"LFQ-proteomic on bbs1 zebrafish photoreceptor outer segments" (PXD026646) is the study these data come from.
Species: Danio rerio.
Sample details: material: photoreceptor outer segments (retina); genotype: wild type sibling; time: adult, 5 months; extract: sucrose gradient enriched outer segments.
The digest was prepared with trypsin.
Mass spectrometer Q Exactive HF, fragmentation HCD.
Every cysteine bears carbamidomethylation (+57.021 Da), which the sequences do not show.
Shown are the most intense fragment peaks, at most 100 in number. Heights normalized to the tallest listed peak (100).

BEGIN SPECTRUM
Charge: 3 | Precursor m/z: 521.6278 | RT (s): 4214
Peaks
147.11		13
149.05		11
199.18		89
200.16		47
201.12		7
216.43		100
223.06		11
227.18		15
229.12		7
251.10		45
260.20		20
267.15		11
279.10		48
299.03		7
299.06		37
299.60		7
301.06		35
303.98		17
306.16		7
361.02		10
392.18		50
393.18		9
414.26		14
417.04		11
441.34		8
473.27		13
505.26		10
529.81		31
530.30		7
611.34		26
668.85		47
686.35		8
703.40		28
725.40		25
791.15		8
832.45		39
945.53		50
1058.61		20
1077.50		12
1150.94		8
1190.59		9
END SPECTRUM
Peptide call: IIDYLLEGKEEIK [0.99]
Theoretical neutral mass: 1561.8603 Da; Error: +0.8 ppm; Intensity explained: 60%; Backbone bonds with an ion: 9 of 12; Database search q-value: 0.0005; Taxon: Danio rerio; Measured neutral mass: 1561.862 Da; Order not fixed by the main ion series: G8-E11
Labelled peaks:
ion	m/z
y(1)	147.11
y(2)	260.20
y(6)	703.40
y(7)	832.45
y(8)	945.53
y(8)++	473.27
y(9)	1058.61
y(9)++	529.81
y(10)++	611.34
y(11)++	668.85
y(12)++	725.40
b(2)	227.18
b(4)	505.26
a(2)	199.18
ID-CO internal	201.12
ID internal	229.12
DY-CO internal	251.10
DY internal	279.10
IDY internal	392.18